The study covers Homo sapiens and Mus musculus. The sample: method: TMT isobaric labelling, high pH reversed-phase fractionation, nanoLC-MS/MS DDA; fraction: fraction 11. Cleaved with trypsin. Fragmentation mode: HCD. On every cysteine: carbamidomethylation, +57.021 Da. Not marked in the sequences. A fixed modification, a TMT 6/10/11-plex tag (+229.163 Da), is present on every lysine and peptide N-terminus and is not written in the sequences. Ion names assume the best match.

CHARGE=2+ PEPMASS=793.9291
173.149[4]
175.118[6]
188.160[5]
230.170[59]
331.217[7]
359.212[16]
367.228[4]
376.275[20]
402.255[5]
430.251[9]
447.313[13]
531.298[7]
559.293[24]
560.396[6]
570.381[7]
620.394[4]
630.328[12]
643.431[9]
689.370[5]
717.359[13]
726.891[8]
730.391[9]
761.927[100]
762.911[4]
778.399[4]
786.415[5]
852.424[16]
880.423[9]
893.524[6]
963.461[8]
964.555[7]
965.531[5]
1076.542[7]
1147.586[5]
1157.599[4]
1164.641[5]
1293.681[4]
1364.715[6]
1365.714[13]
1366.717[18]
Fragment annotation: 230.170 whole tag, 331.217 a1, 359.212 b1, 376.275 y1, 402.255 a2, 430.251 b2, 447.313 y2, 531.298 a3, 559.293 b3, 560.396 y3, 630.328 b4, 643.431 y4-CH4SO, 689.370 a5, 717.359 b5, 761.927 p-CH4SO++, 852.424 a6, 880.423 b6, 893.524 y6-CH4SO, 963.461 b7-CH4SO, 1076.542 b8-CH4SO, 1147.586 b9-CH4SO, 1157.599 y8, 1164.641 y9-CH4SO
Call: EAEASYM(+15.99)LAK 99%
Elemental formula: C64[13C]8H117N13[15N]2O22S
Error: +0.6 ppm
Intensity explained: 76%
Bond coverage: 9 of 9
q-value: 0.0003
Order not shown by the fragments: none